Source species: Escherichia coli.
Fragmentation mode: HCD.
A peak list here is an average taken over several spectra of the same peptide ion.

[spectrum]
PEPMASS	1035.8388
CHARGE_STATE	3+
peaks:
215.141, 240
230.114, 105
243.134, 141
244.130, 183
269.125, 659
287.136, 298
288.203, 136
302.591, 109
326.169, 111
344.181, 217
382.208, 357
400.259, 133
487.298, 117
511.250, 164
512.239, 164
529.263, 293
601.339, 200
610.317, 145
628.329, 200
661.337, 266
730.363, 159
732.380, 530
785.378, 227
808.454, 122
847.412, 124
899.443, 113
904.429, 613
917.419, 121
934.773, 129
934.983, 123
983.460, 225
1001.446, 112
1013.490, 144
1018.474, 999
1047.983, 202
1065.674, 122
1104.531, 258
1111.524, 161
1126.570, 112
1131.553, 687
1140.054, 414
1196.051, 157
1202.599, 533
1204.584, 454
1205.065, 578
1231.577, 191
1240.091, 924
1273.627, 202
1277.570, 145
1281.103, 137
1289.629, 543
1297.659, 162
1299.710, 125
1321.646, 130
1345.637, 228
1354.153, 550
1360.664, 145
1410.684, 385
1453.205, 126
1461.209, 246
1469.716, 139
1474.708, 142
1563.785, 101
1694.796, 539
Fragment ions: y2 +LR = 288.203, y4 +QA = 487.298, y5 +N = 601.339, y6 +M = 732.380, y7 +D = 847.412, y8 +G = 904.429, y9 +N = 1018.474, y10 +L = 1131.553, y11 +A = 1202.599, y12 +A = 1273.627, y13 +S = 1360.664, y14 +N = 1474.708, y16 +GY = 1694.796, b3 +NAT = 287.136, b5 +LE = 529.263, b6 +V = 628.329, b9 +AEA = 899.443, b12 +LER = 1297.659, y9-NH3 = 1001.446, b3-H2O = 269.125, b4-H2O = 382.208, b5-H2O = 511.250, b5-NH3 = 512.239, b6-H2O = 610.317, int(TL) = 215.141, int(SAA) = 230.114, int(LE) = 243.134, int(TLE-H2O) = 326.169, int(TLE) = 344.181
Top candidate: NATLEVAEALERNGYNSAALNGDMNQALR (prob. 99%)
Bond coverage: 18 of 28
Protein match: ATP-dependent RNA helicase DeaD (deaD, P0A9P6)
Taxon: Escherichia coli